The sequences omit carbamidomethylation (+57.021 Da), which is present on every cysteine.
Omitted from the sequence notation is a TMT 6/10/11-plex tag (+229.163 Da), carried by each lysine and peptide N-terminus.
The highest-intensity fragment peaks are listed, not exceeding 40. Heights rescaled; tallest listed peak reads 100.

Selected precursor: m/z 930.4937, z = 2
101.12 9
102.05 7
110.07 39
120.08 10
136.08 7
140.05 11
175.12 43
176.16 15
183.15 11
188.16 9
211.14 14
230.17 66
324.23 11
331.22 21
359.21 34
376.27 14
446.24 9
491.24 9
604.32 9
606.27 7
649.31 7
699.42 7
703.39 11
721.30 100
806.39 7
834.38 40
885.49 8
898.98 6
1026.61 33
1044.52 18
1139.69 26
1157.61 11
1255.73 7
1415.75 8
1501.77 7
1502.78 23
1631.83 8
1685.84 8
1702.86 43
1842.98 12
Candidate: ESCDIPLIVIGCVR (prob. 90%)
Mods: only the fixed ones
Calculated monoisotopic mass: 1858.9848 Da
Cleavages seen: 10 of 13
Protein match: Active breakpoint cluster region-related protein (NEMVEDRAFT_v1g239294, A7RM51)
Identified fragments: 102.05 imm E; 175.12 y1; 183.15 int IP-CO; 211.14 int IP; 230.17 tag ion; 324.23 int IPL; 331.22 a1; 359.21 b1; 446.24 b2; 491.24 y4; 604.32 y5; 606.27 b3; 703.39 y6; 721.30 b4; 806.39 a5; 834.38 b5; 1026.61 y9; 1044.52 b7; 1139.69 y10; 1157.61 b8; 1501.77 y13

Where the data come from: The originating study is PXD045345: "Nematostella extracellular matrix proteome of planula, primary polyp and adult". The biological material was derived from Nematostella vectensis. Sample conditions: material: decellularized mesoglea (extracellular matrix). enzyme=trypsin. Mass spectrometer used: Q Exactive.